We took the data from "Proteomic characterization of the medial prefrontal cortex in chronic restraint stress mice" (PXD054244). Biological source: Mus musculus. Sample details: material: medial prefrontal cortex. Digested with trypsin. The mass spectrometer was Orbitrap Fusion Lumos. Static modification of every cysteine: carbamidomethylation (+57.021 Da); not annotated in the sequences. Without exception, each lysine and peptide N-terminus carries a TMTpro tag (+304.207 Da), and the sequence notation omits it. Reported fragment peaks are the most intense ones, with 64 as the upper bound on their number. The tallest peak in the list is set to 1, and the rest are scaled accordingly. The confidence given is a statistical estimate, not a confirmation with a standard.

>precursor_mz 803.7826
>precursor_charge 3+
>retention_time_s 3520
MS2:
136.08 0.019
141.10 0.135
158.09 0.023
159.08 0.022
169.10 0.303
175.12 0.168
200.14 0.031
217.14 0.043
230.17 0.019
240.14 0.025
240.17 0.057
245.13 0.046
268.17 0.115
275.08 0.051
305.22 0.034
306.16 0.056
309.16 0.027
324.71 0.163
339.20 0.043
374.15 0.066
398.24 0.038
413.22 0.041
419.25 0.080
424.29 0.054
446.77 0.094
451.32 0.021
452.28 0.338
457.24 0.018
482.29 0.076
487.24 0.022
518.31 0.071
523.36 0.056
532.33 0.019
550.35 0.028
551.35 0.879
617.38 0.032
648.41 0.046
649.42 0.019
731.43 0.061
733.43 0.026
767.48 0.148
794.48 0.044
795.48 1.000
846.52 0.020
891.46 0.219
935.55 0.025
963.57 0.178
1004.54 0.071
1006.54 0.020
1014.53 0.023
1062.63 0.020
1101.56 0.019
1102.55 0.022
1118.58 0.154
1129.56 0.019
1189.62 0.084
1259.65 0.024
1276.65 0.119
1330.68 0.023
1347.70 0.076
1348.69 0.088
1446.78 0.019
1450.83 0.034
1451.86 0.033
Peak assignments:
141.10  internal-PA-CO
158.09  y1-NH3
159.08  internal-AS
169.10  internal-PA
175.12  y1
217.14  internal-PF-CO
245.13  internal-PF
268.17  internal-PAV
275.08  internal-CN
305.22  intact tag
306.16  y2
339.20  internal-PAVA
374.15  internal-CNV
413.22  internal-PFPA
419.25  y3
424.29  a1
452.28  b1
487.24  internal-ICNV
518.31  y4
523.36  a2
551.35  b2
617.38  y5
648.41  b3
731.43  y6
767.48  a4
795.48  b4
891.46  y7
963.57  b6
1004.54  y8
1062.63  b7
1101.56  y9-NH3
1118.58  y9
1189.62  y10
1276.65  y11
1347.70  y12
1348.69  y12 M+1
Likeliest peptide: FVPFPAVASANICNVVLMR
Assignment confidence: 0.99
Formula: C104[13C]7H178N26[15N]2O27S2; Theoretical neutral mass: 2408.3033 Da; Explained intensity: 83%; Cleavages seen: 17 of 18; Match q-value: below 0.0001; Taxon: Mus musculus; Order not fixed by the main ion series: P5-A6